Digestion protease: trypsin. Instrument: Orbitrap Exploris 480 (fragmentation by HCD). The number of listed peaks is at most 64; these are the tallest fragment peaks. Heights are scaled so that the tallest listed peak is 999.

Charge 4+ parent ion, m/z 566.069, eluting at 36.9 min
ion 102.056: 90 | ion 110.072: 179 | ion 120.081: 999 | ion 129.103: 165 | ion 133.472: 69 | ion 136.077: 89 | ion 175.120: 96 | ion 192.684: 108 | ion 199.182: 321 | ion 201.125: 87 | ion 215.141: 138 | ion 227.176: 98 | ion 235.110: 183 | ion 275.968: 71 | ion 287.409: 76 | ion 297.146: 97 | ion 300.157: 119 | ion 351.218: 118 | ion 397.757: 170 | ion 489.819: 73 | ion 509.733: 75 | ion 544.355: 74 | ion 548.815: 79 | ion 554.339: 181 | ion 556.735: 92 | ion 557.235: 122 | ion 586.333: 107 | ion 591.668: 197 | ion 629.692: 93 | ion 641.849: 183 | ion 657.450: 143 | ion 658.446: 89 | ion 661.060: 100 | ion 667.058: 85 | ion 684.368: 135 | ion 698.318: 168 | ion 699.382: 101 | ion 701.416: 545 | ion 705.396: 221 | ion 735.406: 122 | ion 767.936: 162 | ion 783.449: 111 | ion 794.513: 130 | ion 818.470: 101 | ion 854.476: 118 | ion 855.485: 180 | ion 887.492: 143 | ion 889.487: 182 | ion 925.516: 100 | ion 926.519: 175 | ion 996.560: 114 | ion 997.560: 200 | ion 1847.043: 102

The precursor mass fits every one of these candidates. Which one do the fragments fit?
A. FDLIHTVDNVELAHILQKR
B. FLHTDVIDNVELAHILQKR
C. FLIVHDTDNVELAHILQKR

A, namely FDLIHTVDNVELAHILQKR. Compare the matched b and y ions: 12 for A, 8 for B and 8 for C.

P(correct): 0.99
Peak identities: imm F (120.081) | y18+++ (705.396) | y15+++ (591.668) | a2 (235.110) | y9++ (554.339) | imm H (110.072) | y6++ (397.757) | y13++ (767.936) | y5 (657.450) | y6 (794.513) | y14++ (818.470) | y1 (175.120) | imm E (102.056) | y17+++ (667.058) | y4 (544.355) | y8++ (489.819)
Probable co-eluting peptide: ILSVGEVAAAVTVEAHK, charge 3, m/z 565.33; its peaks: b2 (227.176) | y6 (684.368) | y8 (854.476) | y9 (925.516) | y10 (996.560)